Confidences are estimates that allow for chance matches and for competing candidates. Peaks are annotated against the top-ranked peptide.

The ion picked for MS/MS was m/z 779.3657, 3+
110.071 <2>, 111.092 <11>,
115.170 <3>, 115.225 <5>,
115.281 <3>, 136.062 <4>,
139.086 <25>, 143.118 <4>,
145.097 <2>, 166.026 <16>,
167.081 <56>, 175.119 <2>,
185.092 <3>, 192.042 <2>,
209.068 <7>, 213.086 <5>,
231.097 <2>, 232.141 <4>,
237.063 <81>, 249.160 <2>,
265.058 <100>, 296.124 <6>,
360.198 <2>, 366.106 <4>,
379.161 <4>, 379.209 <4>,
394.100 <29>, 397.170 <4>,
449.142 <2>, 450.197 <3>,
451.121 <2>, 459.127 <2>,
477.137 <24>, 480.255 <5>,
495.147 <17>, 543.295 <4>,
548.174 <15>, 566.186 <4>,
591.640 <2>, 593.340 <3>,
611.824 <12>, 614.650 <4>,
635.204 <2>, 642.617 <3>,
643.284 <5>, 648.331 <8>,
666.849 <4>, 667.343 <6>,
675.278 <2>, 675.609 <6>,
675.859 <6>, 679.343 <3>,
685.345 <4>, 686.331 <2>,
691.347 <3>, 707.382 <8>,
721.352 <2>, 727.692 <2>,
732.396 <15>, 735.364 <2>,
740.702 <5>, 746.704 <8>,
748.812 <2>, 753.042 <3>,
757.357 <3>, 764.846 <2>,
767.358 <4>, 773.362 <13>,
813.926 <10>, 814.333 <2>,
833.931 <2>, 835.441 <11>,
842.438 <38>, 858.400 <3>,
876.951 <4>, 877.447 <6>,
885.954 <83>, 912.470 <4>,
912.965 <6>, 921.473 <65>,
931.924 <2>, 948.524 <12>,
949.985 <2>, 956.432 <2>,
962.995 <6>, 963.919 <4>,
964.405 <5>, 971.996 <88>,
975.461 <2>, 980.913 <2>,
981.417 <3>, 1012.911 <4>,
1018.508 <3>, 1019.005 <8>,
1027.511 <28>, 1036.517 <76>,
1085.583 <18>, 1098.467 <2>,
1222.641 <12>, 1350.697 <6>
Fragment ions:
| m/z | ion |
|---|---|
| 110.071 | H immonium |
| 167.081 | b2-H2O |
| 175.119 | y1 |
| 185.092 | b2 |
| 232.141 | y2 |
| 296.124 | b3-H2O |
| 379.161 | internal-ASGY |
| 379.209 | y3 |
| 397.170 | b4-H3PO4 |
| 477.137 | b4-H2O |
| 480.255 | y4 |
| 495.147 | b4 |
| 543.295 | y9++ |
| 548.174 | b5-H2O |
| 566.186 | b5 |
| 593.340 | y5 |
| 611.824 | y10++ |
| 635.204 | b6-H2O |
| 666.849 | y11-H2O++ |
| 667.343 | y11-NH3++ |
| 675.859 | y11++ |
| 707.382 | y6 |
| 732.396 | y12++ |
| 746.704 | parent-H3PO4+++ |
| 773.362 | parent-H2O+++ |
| 813.926 | y13++ |
| 833.931 | y14-NH3++ |
| 835.441 | y7 |
| 842.438 | y14++ |
| 876.951 | y15-H2O++ |
| 877.447 | y15-NH3++ |
| 885.954 | y15++ |
| 912.470 | y16-H2O++ |
| 912.965 | y16-NH3++ |
| 921.473 | y16++ |
| 948.524 | y8 |
| 962.995 | y17-H3PO4++ |
| 1027.511 | y18-H3PO4++ |
| 1085.583 | y9 |
| 1222.641 | y10 |
| 1350.697 | y11 |
Plausible peptides:
* (ac)-AAET(ph)ASGYIQHHLQNLTFGR, probability 99%
Elemental formula: C99H151N30O34P; Theoretical neutral mass: 2335.0747 Da; Error: +0.3 ppm; Matched intensity: 48%; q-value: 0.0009; Protein: ATP synthase subunit a (atpB, Q9HT14); Residues: 2-21; Protein's organism: Pseudomonas aeruginosa; Observed mass: 2335.075 Da; Order taken from the database: A1-A2, E3-T4

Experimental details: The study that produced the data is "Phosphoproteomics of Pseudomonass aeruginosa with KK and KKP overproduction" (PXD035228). The sample was obtained from Pseudomonas aeruginosa PAO1. Recorded for this sample: strain: PAO1; genotype: overexpression of pfkA-pfkB-pfpC (KKP) from pHERD20T; treatment: L-arabinose induction; medium: LB with ampicillin. Digestion: trypsin. Mass spectrometer: Q Exactive HF. Fragmentation method: HCD.